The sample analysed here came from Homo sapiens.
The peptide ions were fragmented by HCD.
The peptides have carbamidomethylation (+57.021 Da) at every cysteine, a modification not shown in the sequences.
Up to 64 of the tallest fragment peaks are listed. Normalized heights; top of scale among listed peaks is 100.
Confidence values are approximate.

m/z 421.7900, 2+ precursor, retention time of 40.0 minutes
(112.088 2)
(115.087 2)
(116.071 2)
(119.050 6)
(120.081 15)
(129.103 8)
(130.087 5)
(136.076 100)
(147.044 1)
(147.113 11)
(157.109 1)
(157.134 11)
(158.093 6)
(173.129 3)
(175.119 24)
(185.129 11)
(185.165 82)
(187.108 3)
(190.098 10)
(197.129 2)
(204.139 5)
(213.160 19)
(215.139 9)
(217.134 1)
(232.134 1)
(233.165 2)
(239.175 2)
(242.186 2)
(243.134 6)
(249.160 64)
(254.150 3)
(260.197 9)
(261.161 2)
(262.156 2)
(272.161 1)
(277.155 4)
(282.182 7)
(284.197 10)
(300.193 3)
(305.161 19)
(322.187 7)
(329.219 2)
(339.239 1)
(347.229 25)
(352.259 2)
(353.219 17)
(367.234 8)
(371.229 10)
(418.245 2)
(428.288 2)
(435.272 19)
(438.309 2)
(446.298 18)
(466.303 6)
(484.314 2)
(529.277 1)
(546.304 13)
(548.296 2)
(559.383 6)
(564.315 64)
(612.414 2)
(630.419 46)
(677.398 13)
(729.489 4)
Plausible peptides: {"LVAIVSLK": "99%"}
Elemental formula: C40H75N9O10
Theoretical neutral mass: 841.5637 Da
Precursor mass error: +2.1 ppm
Matched intensity: 37%
Cleavages seen: 7 of 7
Taxon: Homo sapiens
Measured neutral mass: 841.565 Da
Labelled peaks:
- y1-H2O, 129.103
- y1-NH3, 130.087
- y1, 147.113
- a2, 185.165
- b2, 213.160
- y4-NH3 2+, 215.139
- y2-H2O, 242.186
- y2, 260.197
- int(IVS-H2O), 282.182
- b3, 284.197
- int(IVS), 300.193
- y3-H2O, 329.219
- y3, 347.229
- int(AIVS), 371.229
- y4-H2O, 428.288
- y4, 446.298
- y5, 559.383
- y6-H2O, 612.414
- y6, 630.419
- y7, 729.489